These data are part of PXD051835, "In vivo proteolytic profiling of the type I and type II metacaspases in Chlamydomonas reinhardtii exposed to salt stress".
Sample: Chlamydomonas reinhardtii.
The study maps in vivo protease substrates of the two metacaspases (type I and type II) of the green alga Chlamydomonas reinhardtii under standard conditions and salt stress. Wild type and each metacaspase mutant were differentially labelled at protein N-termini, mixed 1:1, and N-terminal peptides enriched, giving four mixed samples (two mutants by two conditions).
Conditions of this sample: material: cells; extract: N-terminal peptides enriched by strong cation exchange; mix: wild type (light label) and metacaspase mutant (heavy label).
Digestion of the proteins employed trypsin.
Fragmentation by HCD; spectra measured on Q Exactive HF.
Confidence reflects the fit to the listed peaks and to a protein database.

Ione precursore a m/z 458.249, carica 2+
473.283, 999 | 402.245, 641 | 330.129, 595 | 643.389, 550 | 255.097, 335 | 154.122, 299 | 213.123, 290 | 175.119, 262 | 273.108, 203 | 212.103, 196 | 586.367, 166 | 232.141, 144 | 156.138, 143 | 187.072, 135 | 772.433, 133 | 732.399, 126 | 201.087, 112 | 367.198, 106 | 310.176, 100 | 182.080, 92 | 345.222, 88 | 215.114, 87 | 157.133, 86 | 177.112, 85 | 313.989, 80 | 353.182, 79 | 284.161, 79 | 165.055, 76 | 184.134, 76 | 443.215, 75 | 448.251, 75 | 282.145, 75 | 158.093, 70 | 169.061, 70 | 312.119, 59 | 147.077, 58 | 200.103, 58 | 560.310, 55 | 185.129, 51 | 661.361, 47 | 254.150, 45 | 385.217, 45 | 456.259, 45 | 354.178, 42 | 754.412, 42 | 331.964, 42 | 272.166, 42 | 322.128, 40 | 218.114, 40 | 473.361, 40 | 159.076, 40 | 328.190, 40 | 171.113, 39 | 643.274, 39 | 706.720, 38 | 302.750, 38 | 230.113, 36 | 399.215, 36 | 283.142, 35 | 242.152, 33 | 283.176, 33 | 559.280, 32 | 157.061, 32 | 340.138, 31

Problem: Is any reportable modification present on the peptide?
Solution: Yes, the following: acetylation on the N-terminus.

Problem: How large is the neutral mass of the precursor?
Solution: The calculation (m/z − 1.00728) × 2 returns 914.483 Da.

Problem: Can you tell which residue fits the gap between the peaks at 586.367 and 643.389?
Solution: That is a gap of 57.022, so it matches glycine (G) (residue mass 57.021).

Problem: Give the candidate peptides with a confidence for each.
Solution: [Acetyl]-TEGLAGLGR 99%

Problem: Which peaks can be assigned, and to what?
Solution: 175.119 [y1], 232.141 [y2], 345.222 [y3], 402.245 [y4], 473.283 [y5], 586.367 [y6], 643.389 [y7], 772.433 [y8], 273.108 [b2], 330.129 [b3], 443.215 [b4], 158.093 [y1-NH3], 215.114 [y2-NH3], 385.217 [y4-NH3], 456.259 [y5-NH3], 255.097 [b2-H2O], 312.119 [b3-H2O], 157.133 [int(LA-CO)], 159.076 [int(EG-CO)], 169.061 [int(EG-H2O)], 171.113 [int(GL)], 185.129 [int(LA)], 187.072 [int(EG)], 242.152 [int(GLA)]

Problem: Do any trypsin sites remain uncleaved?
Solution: Zero.

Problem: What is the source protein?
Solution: Myosin motor domain-containing protein (CHLRE_09g416250v5, A0A2K3DG07), residues 2 to 10.

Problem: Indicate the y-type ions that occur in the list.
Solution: y1, y2, y3, y4, y5, y6, y7 and y8.

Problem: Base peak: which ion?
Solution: m/z 473.283 corresponds to y5, i.e. the last 5 residues (AGLGR), charge 1+.